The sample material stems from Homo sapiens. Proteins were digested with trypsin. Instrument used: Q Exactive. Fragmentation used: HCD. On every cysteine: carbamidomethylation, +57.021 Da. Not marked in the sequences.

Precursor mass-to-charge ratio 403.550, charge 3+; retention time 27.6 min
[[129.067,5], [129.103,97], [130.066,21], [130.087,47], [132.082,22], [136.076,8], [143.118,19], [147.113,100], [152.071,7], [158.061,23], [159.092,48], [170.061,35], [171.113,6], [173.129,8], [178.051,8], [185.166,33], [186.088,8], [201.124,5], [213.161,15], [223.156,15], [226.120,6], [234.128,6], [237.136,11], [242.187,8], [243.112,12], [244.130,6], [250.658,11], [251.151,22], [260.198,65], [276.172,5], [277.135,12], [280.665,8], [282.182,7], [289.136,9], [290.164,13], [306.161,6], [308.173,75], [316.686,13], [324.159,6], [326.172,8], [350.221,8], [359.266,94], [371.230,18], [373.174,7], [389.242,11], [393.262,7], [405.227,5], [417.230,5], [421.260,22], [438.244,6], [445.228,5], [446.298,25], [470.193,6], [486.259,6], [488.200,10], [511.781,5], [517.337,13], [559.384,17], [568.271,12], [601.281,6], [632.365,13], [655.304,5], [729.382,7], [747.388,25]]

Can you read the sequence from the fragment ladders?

Neutral mass 1207.628 Da (precursor m/z 403.550, 3+).

y series | from C-terminus | start H2O + H+ (19.018):
y1 147.113: +128.095 = K
y2 260.198: +113.085 = L/I
y3 389.242: +129.044 = E
y4 517.337: +128.095 = K
y5 632.365: +115.028 = D
y6 747.388: +115.023 = possibly D
Between the last y ion and the whole peptide (MH+): 461.25 = an unresolved gap

That gives [461.25 Da][115.023 Da]DKELK; these steps do not settle the rest. L is written for L/I.

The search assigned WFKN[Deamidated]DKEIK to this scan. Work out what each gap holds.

- WFK: calculated 461.243, observed 461.25
- N[Deamidated]: calculated 115.027, observed 115.023
Its calculated mass is 1207.624 Da, and the precursor gives 1207.628.

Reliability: 0.99
What each peak is: 129.10 y1-H2O; 130.09 y1-NH3; 147.11 y1; 159.09 imm. W; 242.19 y2-H2O; 244.13 internal-KN[Deamidated]; 250.66 y4-NH3^2; 260.20 y2; 276.17 internal-FK; 306.16 a2; 308.17 y5-NH3^2; 316.69 y5^2; 371.23 y3-H2O; 373.17 internal-DKE; 389.24 y3; 438.24 y7^2; 445.23 b3-NH3; 486.26 internal-DKEI; 488.20 internal-N[Deamidated]DKE; 511.78 y8^2; 517.34 y4; 632.37 y5; 729.38 y6-H2O; 747.39 y6